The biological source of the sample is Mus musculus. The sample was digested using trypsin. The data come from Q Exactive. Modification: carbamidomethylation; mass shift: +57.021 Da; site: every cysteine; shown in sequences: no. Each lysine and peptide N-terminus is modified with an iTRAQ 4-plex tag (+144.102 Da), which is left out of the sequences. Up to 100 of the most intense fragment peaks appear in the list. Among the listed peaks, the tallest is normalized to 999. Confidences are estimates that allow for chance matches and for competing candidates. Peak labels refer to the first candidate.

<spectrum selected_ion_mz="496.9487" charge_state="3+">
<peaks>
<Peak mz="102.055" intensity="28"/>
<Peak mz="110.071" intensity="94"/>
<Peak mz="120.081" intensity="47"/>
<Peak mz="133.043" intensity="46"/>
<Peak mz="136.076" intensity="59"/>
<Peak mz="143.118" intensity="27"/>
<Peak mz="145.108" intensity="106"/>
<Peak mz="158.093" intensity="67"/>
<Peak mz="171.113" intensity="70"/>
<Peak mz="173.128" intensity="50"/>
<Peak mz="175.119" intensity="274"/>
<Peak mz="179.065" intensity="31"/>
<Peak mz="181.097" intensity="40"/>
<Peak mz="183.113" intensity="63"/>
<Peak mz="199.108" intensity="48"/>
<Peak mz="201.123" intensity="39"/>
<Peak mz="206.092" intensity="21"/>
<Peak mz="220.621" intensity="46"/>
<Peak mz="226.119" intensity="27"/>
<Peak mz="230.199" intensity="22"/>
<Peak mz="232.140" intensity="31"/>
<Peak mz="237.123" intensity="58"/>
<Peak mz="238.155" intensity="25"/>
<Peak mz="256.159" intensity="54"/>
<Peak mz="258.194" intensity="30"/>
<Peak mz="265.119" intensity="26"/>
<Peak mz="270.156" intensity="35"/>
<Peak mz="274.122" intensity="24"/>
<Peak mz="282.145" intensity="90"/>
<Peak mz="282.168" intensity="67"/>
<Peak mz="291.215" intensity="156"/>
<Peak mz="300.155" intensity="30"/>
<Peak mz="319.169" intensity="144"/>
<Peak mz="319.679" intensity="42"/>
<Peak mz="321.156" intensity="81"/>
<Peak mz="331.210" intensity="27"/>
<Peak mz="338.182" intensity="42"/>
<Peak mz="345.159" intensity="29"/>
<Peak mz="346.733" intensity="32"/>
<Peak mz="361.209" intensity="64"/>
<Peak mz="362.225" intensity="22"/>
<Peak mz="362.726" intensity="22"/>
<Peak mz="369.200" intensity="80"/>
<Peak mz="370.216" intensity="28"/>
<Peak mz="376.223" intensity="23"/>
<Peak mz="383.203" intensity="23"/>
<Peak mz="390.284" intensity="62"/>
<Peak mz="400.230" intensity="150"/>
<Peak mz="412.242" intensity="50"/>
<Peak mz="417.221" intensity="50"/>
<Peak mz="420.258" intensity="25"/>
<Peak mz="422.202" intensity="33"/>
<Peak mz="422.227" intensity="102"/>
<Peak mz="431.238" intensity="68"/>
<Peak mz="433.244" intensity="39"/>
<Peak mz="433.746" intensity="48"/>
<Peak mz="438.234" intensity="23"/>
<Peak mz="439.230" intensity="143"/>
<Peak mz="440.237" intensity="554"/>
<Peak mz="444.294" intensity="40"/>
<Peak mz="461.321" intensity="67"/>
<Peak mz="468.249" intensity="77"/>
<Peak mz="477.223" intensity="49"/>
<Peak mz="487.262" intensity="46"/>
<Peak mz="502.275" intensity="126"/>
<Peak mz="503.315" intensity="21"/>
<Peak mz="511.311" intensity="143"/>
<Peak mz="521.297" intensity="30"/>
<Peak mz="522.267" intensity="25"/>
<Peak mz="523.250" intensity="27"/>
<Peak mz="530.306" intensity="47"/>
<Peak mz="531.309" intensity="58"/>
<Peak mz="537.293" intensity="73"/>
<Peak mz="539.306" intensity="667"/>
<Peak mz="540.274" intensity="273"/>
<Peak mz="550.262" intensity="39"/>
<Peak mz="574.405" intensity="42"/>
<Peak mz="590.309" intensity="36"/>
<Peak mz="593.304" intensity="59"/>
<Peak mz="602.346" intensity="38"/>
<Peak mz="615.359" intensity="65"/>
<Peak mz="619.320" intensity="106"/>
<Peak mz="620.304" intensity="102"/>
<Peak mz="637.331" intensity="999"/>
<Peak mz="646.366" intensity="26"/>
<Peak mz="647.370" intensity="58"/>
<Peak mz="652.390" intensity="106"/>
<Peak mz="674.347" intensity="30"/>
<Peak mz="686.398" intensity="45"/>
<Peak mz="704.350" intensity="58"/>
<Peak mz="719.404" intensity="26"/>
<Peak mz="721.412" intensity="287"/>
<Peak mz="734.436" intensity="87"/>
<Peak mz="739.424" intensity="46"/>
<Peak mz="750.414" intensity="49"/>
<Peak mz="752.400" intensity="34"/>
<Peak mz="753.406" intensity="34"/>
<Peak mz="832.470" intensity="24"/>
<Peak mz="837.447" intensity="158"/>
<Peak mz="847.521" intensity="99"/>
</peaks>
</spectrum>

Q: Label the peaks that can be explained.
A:
| m/z | ion |
|---|---|
| 175.119 | y1 |
| 338.182 | y2 |
| 439.230 | y3 |
| 540.274 | y4 |
| 637.331 | y5 |
| 319.169 | y5^2 |
| 750.414 | y6 |
| 837.447 | y7 |
| 282.168 | b1 |
| 369.200 | b2 |
| 440.237 | b3 |
| 220.621 | b3^2 |
| 539.306 | b4 |
| 270.156 | b4^2 |
| 652.390 | b5 |
| 739.424 | b6 |
| 370.216 | b6^2 |
| 158.093 | y1-17 |
| 321.156 | y2-17 |
| 422.202 | y3-17 |
| 522.267 | y4-18 |
| 523.250 | y4-17 |
| 619.320 | y5-18 |
| 620.304 | y5-17 |
| 422.227 | b3-18 |
| 521.297 | b4-18 |
| 721.412 | b6-18 |
| 361.209 | b6-18^2 |
| 412.242 | a3 |
| 511.311 | a4 |
| 143.118 | AV-28 internal |
| 171.113 | AV internal |
| 173.128 | IS-28 internal |
| 181.097 | PT-18 internal |
| 183.113 | IS-18 internal |
| 199.108 | PT internal |
| 201.123 | IS internal |
| 237.123 | TY-28 internal |
| 265.119 | TY internal |
| 282.145 | PTT-18 internal |
| 300.155 | PTT internal |
| 110.071 | imm H |
| 136.076 | imm Y |
| 145.108 | cleaved tag |

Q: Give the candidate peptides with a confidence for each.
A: HSAVISLPTTYR, probability 99%

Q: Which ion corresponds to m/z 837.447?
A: m/z 837.447 is assigned as y7, that is, the last 7 residues (SLPTTYR), charge 1+.

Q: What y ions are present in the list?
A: y1, y2, y3, y4, y5, y6 and y7.

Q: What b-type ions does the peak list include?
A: b1, b2, b3, b4, b5 and b6.

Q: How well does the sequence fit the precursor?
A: The error is +1.6 ppm, given a calculated m/z of 496.9479.